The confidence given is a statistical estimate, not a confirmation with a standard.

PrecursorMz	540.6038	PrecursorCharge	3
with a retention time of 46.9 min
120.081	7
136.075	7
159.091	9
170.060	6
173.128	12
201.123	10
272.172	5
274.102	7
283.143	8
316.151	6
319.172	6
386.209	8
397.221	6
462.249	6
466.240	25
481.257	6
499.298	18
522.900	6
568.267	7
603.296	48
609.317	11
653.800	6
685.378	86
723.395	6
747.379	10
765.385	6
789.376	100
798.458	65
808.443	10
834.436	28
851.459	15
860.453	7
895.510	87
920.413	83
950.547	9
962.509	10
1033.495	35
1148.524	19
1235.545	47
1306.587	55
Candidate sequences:
1. ISLASDLMWHFGSR, probability 0.99
Mods: none | Molecular formula: C73H110N20O20S | Matched intensity: 53% | Precursor neutral mass: 1618.790 Da | Residues the ladder does not order: I1-S2, G12-R14
What each peak is:
- 319.172: y(3)
- 466.240: y(4)
- 603.296: y(5)
- 789.376: y(6)
- 920.413: y(7)
- 1033.495: y(8)
- 1148.524: y(9)
- 1235.545: y(10)
- 1306.587: y(11)
- 653.800: y(11)(2+)
- 201.123: b(2)
- 173.128: a(2)
- 274.102: int ASD
- 316.151: int SDL
- 568.267: int LMWH
- 120.081: imm. F
- 159.091: imm. W

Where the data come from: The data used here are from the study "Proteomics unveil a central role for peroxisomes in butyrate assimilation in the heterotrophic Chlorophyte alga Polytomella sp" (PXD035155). The sample was sourced from Polytomella sp. SAG 198.80. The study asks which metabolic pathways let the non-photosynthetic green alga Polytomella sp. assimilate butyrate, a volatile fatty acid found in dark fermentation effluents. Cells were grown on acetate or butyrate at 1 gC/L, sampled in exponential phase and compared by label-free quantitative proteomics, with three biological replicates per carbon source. Conditions of this sample: strain: SAG 198.80; material: cells; medium: HBP medium with butyrate (1 gC/L); time: exponential growth phase. Protease used: trypsin. Which instrument? Q Exactive HF.